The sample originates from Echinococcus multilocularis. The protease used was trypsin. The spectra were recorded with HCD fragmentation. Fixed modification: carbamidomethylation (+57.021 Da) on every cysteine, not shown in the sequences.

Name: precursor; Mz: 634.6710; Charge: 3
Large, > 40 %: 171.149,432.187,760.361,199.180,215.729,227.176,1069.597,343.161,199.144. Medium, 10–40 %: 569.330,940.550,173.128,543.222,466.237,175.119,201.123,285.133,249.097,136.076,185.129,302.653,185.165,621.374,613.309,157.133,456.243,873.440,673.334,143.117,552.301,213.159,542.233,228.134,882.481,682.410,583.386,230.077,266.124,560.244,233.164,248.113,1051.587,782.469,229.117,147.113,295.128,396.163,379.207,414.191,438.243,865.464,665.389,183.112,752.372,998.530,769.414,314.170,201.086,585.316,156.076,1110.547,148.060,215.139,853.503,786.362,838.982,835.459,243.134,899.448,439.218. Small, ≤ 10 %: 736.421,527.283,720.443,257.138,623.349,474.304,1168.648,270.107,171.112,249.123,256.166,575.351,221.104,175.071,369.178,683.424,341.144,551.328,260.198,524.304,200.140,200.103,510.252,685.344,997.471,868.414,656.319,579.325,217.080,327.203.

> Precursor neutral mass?
That works out to 1900.991 Da: (m/z − 1.00728) × 3.

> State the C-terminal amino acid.
E, glutamate.

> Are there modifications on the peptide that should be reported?
No, none.

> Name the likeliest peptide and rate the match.
LLIDNLAEFLSLQHFE (confident, 99%)

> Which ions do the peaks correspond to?
148.060: y1
295.128: y2
432.187: y3
560.244: y4
673.334: y5
760.361: y6
873.440: y7
227.176: b2
569.330: b5
682.410: b6
882.481: b8
542.233: y4-H2O
543.222: y4-NH3
552.301: b5-NH3
665.389: b6-NH3
736.421: b7-NH3
865.464: b8-NH3
199.180: a2
314.170: int LAE
343.161: int IDN
379.207: int LQH
456.243: int LIDN
466.237: int SLQH

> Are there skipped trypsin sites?
No missed cleavages.